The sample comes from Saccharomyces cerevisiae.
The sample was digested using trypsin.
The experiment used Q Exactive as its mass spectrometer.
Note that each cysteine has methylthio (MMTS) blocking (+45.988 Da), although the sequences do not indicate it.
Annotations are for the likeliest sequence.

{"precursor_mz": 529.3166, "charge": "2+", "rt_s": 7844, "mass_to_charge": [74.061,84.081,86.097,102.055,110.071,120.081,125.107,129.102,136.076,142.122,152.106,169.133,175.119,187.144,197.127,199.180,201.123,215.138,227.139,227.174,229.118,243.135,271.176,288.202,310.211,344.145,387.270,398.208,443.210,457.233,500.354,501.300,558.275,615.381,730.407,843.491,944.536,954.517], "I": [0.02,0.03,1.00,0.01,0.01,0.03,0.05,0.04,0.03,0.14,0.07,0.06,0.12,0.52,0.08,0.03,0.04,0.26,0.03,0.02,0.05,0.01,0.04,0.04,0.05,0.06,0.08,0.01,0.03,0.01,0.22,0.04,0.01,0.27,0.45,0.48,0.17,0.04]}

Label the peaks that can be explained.
86.097: L/I immonium, 187.144: a2, 843.491: y7, 730.407: y6, 615.381: y5, 215.138: b2, 500.354: y4, 944.536: y8, 175.119: y1, 197.127: b2-H2O, 387.270: y3, 344.145: internal-IDD, 310.211: b3-H2O, 229.118: internal-ID, 201.123: internal-ID-CO, 288.202: y2, 271.176: y2-NH3, 443.210: internal-DDIV, 74.061: T immonium, 558.275: b5

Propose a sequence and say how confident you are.
* LTIDDIVLR (0.99)